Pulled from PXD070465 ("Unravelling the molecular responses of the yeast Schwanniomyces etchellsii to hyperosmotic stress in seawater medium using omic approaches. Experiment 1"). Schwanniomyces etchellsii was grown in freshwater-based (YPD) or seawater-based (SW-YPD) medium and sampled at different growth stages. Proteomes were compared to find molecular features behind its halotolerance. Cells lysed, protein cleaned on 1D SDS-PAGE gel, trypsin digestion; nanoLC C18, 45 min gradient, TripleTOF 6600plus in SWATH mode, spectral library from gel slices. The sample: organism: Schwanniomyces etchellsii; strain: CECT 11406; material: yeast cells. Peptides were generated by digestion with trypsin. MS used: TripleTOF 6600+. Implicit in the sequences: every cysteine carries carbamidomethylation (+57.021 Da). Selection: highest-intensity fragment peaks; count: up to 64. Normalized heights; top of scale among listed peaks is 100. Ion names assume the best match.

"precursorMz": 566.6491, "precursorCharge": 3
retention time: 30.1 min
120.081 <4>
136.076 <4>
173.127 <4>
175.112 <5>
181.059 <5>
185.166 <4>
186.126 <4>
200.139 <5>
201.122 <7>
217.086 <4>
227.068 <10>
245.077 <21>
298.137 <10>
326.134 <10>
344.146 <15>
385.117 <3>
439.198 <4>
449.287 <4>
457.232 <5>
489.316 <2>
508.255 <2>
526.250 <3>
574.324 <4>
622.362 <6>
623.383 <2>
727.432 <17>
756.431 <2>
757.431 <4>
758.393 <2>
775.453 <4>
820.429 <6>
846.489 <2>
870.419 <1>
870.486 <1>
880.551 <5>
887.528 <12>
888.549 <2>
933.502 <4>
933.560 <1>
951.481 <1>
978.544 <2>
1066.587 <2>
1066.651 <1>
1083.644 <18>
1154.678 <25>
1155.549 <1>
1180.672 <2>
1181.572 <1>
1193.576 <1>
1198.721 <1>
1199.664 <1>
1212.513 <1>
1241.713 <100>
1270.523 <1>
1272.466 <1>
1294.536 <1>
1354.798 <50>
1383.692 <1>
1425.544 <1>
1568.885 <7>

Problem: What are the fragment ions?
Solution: 173.127 internal LS-CO; 201.122 internal LS; 227.068 b2-H2O; 245.077 b2; 326.134 b3-H2O; 344.146 b3; 449.287 y8²⁺; 457.232 b4; 526.250 b5-H2O; 727.432 y13²⁺; 1083.644 y9; 1154.678 y10; 1241.713 y11; 1354.798 y12; 1568.885 y14

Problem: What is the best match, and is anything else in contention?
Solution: EDVLSAWSGIRPLVR
Certainty: 0.99

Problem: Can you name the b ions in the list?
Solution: b2, b3 and b4.

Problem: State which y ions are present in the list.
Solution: y8, y9, y10, y11, y12, y13 and y14.